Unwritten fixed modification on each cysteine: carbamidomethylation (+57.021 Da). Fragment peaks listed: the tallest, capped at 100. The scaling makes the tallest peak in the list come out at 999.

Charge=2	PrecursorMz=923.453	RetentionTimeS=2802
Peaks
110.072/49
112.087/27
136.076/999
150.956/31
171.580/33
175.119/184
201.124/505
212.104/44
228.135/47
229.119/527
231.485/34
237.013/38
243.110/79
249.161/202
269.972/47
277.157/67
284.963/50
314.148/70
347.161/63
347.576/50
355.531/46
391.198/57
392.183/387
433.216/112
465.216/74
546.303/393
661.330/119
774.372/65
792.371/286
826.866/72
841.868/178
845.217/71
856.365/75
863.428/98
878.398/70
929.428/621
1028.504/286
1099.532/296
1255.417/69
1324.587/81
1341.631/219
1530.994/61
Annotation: 110.072 (H immonium); 112.087 (R-NH3 immonium); 136.076 (Y immonium); 175.119 (y_1); 201.124 (a_2); 228.135 (IN internal); 229.119 (b_2); 243.110 (NQ internal); 249.161 (LY-CO internal); 277.157 (LY internal); 314.148 (NQA internal); 391.198 (YIN internal); 392.183 (b_3); 433.216 (y_4); 465.216 (y_8 2+); 546.303 (y_5); 661.330 (y_6); 792.371 (y_7); 929.428 (y_8); 1028.504 (y_9); 1099.532 (y_10); 1341.631 (y_12)
ID: DLYINQAVHMDISGNR
Match probability: 0.99
PTMs: none | Explained intensity: 81% | Cleavages seen: 11 of 15 | Precursor neutral mass: 1844.891 Da | Residues the ladder does not order: D1-L2, N5-Q6, S13-N15

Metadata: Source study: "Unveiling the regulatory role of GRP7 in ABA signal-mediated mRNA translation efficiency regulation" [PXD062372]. Origin (species): Arabidopsis thaliana. Sample conditions: material: seedlings, 3 days old; strain: Col-0; genotype: pACTIN2::FLAG-eL18y transgenic; extract: anti-FLAG immunoprecipitate; method: in-gel digest, nanoLC-MS/MS Q Exactive. Digest: trypsin. Tandem mass spectra were obtained by HCD.